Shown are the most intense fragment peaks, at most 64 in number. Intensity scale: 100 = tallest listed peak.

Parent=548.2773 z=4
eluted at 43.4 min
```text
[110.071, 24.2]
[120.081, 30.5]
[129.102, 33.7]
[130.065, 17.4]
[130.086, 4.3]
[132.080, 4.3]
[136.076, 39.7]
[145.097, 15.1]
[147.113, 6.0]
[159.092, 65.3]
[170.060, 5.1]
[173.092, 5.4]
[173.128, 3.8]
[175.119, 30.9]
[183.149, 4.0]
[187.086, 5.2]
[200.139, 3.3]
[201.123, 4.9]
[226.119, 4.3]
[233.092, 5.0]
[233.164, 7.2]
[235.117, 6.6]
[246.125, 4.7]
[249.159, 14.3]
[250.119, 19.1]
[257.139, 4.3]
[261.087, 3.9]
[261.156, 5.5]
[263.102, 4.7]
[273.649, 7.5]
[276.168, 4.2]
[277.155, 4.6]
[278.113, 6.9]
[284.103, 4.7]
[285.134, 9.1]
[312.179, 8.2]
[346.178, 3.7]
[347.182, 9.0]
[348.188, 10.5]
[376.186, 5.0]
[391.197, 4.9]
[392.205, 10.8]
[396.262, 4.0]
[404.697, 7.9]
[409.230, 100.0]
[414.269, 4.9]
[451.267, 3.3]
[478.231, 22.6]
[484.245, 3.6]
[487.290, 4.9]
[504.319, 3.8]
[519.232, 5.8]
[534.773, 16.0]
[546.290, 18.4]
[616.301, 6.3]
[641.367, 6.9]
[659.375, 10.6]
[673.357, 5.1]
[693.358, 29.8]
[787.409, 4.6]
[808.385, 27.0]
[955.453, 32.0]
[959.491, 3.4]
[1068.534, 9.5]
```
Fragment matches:
y1 +R 175.119
y2 +H 312.179
y3 +P 409.230
y4 +H 546.290
y4++ 273.649
y5 +F 693.358
y5++ 347.182
y6 +D 808.385
y6++ 404.697
y7 +F 955.453
y7++ 478.231
y8 +L 1068.534
y8++ 534.773
y9++ +Y 616.301
b2 +TA 173.092
b4 +KL 414.269
b7 +GTS 659.375
b9 +WN 959.491
y3-NH3 392.205
b4-H2O 396.262
b7-H2O 641.367
a2 145.097
internal-AK 200.139
internal-HP 235.117
internal-YL-CO 249.159
internal-NY-CO 250.119
internal-FH-CO 257.139
internal-FD 263.102
internal-YL 277.155
internal-NY 278.113
internal-FH 285.134
internal-LFD 376.186
internal-NYL 391.197
H immonium 110.071
F immonium 120.081
Y immonium 136.076
W immonium 159.092
Ranking:
- TAKLGTSWNYLFDFHPHR [very strong]
Modified residues: none | Molecular formula: C103H144N28O26 | Bond coverage: 12 of 17 | Residues the ladder does not order: T1-A2, K3-L4, G5-S7, W8-N9

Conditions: Sample details: run type: standard. Fragmentation | HCD. Source: synthetic peptides.